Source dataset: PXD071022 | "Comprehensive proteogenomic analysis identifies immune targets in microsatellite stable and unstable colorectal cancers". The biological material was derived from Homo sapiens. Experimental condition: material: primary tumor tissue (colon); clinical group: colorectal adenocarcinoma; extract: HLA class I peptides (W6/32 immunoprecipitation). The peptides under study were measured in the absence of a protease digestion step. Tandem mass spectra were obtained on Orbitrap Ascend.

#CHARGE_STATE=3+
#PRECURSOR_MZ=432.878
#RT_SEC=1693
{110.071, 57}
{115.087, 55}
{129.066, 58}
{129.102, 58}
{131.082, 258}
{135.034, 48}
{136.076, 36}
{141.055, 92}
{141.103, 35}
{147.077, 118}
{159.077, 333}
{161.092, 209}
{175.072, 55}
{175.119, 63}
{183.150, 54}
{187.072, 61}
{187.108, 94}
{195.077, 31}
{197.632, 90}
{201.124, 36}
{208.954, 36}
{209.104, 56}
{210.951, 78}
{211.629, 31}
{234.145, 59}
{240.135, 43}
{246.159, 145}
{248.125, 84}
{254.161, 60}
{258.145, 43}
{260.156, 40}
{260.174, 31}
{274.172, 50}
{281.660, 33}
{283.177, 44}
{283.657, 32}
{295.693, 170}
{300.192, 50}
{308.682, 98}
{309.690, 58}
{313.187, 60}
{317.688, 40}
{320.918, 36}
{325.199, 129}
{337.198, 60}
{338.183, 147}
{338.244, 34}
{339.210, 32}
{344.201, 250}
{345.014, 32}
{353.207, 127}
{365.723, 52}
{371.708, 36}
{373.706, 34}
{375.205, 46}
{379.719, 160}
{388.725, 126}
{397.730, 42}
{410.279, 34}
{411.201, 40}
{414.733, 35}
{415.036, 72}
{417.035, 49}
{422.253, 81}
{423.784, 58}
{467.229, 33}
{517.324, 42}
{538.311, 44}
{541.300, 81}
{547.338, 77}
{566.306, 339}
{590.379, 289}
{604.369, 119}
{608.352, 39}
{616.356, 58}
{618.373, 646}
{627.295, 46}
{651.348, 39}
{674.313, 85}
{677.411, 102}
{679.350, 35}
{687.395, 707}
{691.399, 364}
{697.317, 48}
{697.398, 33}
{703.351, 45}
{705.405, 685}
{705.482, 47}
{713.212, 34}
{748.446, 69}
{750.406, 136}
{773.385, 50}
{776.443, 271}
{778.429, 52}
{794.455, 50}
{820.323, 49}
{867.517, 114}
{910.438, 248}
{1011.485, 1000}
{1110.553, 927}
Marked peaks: y1 (175.119) | y2 (338.183) | y3 (467.229) | y5 (697.317) | y7 (910.438) | y8 (1011.485) | y9 (1110.553) | b2 (187.072) | a2 (159.077) | a3 (258.145) | immonium Y (136.076)
Ranking:
* DAVTGRTEEYR (confidence 0.98)
Monoisotopic mass: 1295.6106 Da; Share of listed intensity explained: 25%; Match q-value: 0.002; Species: Homo sapiens; Neutral mass: 1295.612 Da; Stretches of unproven order: D1-A2, G5-R6, T7-E8
Likely co-fragmented peptide: APRPPVSAA/2 at m/z 433.25, with y2 (161.092) | y3 (248.125) | b3 (325.199) | b4 (422.253) | y6 (541.300) | b6 (618.373) | y7 (697.398) | b7 (705.405) | b8 (776.443) | y8 (794.455)